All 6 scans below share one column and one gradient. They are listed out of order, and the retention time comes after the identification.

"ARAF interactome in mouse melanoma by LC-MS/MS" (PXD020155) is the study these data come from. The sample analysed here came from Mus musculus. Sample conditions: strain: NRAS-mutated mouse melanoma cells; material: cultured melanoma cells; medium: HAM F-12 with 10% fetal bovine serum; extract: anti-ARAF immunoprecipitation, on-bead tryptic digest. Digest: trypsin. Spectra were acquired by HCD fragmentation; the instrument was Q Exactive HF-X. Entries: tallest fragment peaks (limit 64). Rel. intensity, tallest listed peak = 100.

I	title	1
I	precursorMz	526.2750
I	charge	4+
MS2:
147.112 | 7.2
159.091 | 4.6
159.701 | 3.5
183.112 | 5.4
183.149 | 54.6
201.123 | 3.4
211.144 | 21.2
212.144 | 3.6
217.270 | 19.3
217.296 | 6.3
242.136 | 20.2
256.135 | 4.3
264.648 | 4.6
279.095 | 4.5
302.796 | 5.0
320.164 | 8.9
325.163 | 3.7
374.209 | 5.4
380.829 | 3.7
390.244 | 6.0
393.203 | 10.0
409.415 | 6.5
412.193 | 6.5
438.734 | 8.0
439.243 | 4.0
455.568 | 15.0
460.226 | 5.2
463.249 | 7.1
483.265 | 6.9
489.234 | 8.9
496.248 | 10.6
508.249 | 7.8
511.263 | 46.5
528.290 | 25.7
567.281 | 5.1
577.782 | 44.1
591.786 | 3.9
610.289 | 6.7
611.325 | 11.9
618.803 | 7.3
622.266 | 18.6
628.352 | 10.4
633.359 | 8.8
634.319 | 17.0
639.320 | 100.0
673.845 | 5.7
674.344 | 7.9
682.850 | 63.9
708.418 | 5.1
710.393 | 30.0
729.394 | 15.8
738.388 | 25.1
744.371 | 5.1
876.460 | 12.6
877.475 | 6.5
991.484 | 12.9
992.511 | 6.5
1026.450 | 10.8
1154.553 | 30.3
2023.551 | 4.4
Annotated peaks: 639.320 = b6, 682.850 = y11^2+, 183.149 = internal-PI-28, 511.263 = b5, 577.782 = y9^2+, 1154.553 = y9, 710.393 = a7, 738.388 = b7, 211.144 = internal-PI, 634.319 = y10^2+, 729.394 = y6, 455.568 = y11^3+, 991.484 = y8, 876.460 = y7, 611.325 = y5-17, 496.248 = y8^2+, 628.352 = y5, 320.164 = b6^2+, 489.234 = internal-PIYD, 438.734 = y7^2+, 674.344 = y11-17^2+, 147.112 = y1, 483.265 = a5, 412.193 = b4, 390.244 = y3, 673.845 = y11-18^2+, 374.209 = internal-PIY, 279.095 = internal-YD, 256.135 = b5^2+, 325.163 = b3
Matches:
* [Gln->pyro-Glu]-QGRSVQVPIYDFTTHSRK, probability 99%
tR = 51.3 min

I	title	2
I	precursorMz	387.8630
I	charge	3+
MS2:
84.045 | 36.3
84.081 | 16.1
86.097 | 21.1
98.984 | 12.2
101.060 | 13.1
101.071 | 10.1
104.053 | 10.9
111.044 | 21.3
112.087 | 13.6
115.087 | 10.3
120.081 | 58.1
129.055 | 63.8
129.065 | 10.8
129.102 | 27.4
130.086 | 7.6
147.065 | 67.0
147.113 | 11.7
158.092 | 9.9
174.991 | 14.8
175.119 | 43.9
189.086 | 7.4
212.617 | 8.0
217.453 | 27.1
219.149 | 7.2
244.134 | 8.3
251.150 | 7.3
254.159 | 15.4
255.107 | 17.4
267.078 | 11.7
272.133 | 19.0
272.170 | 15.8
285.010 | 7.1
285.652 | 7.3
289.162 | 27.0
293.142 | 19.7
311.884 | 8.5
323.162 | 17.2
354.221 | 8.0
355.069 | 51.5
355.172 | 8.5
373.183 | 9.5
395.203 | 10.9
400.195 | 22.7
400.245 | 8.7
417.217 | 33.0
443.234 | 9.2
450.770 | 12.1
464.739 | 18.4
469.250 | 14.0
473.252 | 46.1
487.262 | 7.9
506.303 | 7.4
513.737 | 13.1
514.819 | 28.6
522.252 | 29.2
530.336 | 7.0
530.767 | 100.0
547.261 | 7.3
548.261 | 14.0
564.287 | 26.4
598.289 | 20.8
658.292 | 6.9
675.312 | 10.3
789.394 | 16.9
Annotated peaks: 530.767 = y8^2+, 120.081 = F immonium, 473.252 = y7^2+, 175.119 = y1, 84.045 = Q-17 immonium, 417.217 = y3, 522.252 = y8-17^2+, 289.162 = y2, 564.287 = y4, 400.195 = y3-17, 598.289 = b5, 272.133 = y2-17, 464.739 = y7-17^2+, 789.394 = y6, 254.159 = internal-RP, 112.087 = R-17 immonium, 395.203 = y6^2+, 675.312 = y5-17, 101.071 = Q immonium, 158.092 = y1-17, 373.183 = b3, 355.172 = b3-18, 189.086 = a2, 547.261 = y4-17
Matches:
* TDRPQFQNR, probability 99%
tR = 20.7 min

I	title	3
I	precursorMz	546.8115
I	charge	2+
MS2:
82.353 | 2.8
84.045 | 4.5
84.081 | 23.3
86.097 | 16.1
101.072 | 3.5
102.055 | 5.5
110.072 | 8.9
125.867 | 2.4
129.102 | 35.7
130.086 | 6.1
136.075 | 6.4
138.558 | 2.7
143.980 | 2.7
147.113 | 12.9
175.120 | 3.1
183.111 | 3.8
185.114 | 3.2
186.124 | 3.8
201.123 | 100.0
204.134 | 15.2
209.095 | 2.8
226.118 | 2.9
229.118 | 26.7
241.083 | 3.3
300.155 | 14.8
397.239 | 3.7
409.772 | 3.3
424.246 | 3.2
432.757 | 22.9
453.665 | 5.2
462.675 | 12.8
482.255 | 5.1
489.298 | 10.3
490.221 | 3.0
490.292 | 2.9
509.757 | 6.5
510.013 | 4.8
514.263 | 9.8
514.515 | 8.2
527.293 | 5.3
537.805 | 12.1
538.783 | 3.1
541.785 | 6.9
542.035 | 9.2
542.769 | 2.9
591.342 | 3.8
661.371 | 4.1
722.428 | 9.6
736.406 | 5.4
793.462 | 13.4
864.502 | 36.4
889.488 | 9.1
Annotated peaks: 201.123 = a2, 864.502 = y8, 129.102 = y1-18, 229.118 = b2, 84.081 = K-17 immonium, 432.757 = y8^2+, 86.097 = L/I immonium, 204.134 = y2, 300.155 = b3, 793.462 = y7, 147.113 = y1, 537.805 = precursor-18^2+, 489.298 = y9^2+, 722.428 = y6, 889.488 = b8, 136.075 = Y immonium, 130.086 = y1-17, 186.124 = y2-18, 397.239 = y7^2+, 424.246 = y8-17^2+
Matches:
* DIAAYRAKGK, probability 99%
tR = 19.5 min

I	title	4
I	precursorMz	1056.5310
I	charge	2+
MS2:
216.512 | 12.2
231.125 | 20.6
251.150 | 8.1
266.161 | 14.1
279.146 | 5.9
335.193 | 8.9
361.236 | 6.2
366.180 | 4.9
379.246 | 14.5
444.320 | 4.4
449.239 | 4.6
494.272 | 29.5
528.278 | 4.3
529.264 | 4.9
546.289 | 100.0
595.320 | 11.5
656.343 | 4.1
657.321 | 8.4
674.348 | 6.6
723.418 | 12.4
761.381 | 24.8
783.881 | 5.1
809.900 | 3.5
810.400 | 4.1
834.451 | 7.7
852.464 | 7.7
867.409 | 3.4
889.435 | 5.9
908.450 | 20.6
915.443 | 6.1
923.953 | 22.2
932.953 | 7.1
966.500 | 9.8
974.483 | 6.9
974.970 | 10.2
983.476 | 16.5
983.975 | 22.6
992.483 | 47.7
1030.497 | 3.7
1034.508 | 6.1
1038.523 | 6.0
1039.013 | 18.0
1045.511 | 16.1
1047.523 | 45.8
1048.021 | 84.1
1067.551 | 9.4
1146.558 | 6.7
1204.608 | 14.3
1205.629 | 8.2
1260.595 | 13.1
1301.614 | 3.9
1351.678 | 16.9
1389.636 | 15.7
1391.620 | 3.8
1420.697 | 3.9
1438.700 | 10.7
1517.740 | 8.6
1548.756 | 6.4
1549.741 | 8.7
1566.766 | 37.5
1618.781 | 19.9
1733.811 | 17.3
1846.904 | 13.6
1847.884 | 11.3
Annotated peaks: 546.289 = y5, 1048.021 = precursor-17^2+, 992.483 = y17^2+, 1047.523 = precursor-18^2+, 1566.766 = b13, 494.272 = b4, 761.381 = y7, 983.975 = y17-17^2+, 923.953 = y16^2+, 908.450 = y8, 1618.781 = y14, 1733.811 = y15, 1351.678 = b11, 983.476 = b17^2+, 1045.511 = y9, 1389.636 = y12, 379.246 = b3, 1204.608 = b10, 266.161 = b2, 1846.904 = y16, 1260.595 = y11, 723.418 = b6, 595.320 = b5, 1847.884 = b16-17, 1438.700 = b12, 974.970 = b17-17^2+, 966.500 = b8, 1067.551 = b9, 335.193 = y3, 1549.741 = b13-17, 1517.740 = y13, 657.321 = y6-17, 251.150 = internal-HL, 834.451 = b7-18, 852.464 = b7, 932.953 = b16^2+, 1146.558 = y10, 674.348 = y6, 1548.756 = b13-18, 361.236 = b3-18, 915.443 = y16-17^2+, 889.435 = b15^2+, 783.881 = b13^2+, 366.180 = internal-HLD, 529.264 = y5-17, 449.239 = y4, 528.278 = y5-18, 656.343 = y6-18, 810.400 = y14^2+ M+1, 1420.697 = b12-18, 809.900 = y14^2+, 867.409 = y15^2+
Matches:
* KHLDTKENTHFSQPNSTK, probability 99%
tR = 19.1 min

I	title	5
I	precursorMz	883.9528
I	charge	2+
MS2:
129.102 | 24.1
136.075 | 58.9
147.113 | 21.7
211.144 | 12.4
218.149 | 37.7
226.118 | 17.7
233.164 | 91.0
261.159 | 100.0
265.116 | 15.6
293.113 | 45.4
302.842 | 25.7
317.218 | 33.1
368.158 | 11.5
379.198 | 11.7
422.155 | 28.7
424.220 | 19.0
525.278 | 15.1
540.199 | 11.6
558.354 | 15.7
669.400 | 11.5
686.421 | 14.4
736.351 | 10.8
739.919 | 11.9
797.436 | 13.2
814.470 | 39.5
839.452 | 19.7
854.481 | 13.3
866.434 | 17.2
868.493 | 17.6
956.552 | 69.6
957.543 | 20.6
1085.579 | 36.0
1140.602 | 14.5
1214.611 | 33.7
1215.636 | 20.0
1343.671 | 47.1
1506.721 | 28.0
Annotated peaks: 261.159 = b2, 233.164 = a2, 956.552 = y9, 136.075 = Y immonium, 1343.671 = y12, 293.113 = internal-YE, 814.470 = y7, 218.149 = y2, 1085.579 = y10, 317.218 = y3, 422.155 = internal-YEE, 1506.721 = y13, 129.102 = y1-18, 147.113 = y1, 424.220 = b3, 868.493 = y8-17, 558.354 = y5, 265.116 = internal-YE-28, 686.421 = y6, 797.436 = y7-17, 669.400 = y6-17
Matches:
* FLYEEEAAQQQLVAK, probability 99%
tR = 60.8 min

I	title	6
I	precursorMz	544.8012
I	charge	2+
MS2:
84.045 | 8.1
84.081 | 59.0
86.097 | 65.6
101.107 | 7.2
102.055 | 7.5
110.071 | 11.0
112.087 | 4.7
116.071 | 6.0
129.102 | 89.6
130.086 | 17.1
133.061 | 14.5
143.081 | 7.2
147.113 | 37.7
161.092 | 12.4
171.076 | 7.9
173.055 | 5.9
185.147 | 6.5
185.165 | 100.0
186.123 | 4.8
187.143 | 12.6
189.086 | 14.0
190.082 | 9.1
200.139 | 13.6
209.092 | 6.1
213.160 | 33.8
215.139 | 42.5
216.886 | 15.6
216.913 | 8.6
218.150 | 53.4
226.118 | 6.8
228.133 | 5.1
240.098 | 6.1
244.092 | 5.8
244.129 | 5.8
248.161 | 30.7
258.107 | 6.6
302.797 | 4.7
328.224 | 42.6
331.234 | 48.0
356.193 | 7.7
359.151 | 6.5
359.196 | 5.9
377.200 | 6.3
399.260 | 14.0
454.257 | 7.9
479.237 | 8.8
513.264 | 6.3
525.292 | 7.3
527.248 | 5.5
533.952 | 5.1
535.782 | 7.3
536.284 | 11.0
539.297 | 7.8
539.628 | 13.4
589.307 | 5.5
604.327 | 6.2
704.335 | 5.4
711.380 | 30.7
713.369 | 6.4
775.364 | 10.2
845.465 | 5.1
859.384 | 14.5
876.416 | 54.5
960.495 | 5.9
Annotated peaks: 129.102 = y1-18, 86.097 = L/I immonium, 84.081 = K-17 immonium, 147.113 = y1, 248.161 = y2, 130.086 = y1-17, 536.284 = precursor-17^2+, 84.045 = E-18 immonium, 102.055 = E immonium, 101.107 = a1, 226.118 = b2-18, 377.200 = y3, 604.327 = y5, 960.495 = y8, 359.196 = y3-18, 244.129 = b2, 845.465 = y7
Matches:
* KDQINIETK, probability 99%
tR = 23.5 min